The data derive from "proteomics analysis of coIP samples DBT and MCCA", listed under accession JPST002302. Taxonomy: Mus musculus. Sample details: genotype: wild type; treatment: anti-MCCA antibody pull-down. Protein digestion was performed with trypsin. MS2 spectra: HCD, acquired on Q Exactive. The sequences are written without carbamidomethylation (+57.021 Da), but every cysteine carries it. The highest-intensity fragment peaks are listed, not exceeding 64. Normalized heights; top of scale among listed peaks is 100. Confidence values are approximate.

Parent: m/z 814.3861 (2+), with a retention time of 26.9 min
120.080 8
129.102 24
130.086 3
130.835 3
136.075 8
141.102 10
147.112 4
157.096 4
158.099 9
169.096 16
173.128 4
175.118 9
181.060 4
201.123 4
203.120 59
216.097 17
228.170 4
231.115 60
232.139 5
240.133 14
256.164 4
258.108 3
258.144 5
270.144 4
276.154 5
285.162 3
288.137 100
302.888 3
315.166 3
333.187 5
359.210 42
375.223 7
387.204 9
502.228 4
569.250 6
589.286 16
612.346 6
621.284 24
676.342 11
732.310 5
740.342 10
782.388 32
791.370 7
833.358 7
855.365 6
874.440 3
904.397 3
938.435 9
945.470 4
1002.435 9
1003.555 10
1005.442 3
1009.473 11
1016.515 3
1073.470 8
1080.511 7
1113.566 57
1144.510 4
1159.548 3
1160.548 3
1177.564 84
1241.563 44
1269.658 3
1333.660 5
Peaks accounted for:
120.080: Imm-F
129.102: int. VG-CO
141.102: int. PA-CO
157.096: int. VG
169.096: int. PA
175.118: y(1)
203.120: a(2)
231.115: b(2)
232.139: y(2)
240.133: int. PAA
256.164: int. VGV
288.137: b(3)
333.187: y(3)
359.210: a(4)
387.204: b(4)
502.228: int. PAAFD
589.286: y(11)-CH4SO²⁺
621.284: y(11)²⁺
676.342: y(6)-CH4SO
740.342: y(6)
782.388: prec-CH4SO²⁺
791.370: y(7)-CH4SO
855.365: y(7)
938.435: y(8)-CH4SO
1002.435: y(8)
1009.473: y(9)-CH4SO
1073.470: y(9)
1080.511: y(10)-CH4SO
1144.510: y(10)
1177.564: y(11)-CH4SO
1241.563: y(11)
1333.660: y(13)-CH4SO
Possible peptides:
1. MVGVPAAFDM[+15.9949]M[+15.9949]LTGR (99%)
Molecular formula: C69H114N18O21S3
Calculated mass: 1626.7568 Da
Bonds covered: 11 of 14
Source protein: Trifunctional enzyme subunit alpha, mitochondrial (Hadha, Q8BMS1)
Protein positions: 191-205
Measured neutral mass: 1626.758 Da
Order taken from the database: M1-V2, M10-L12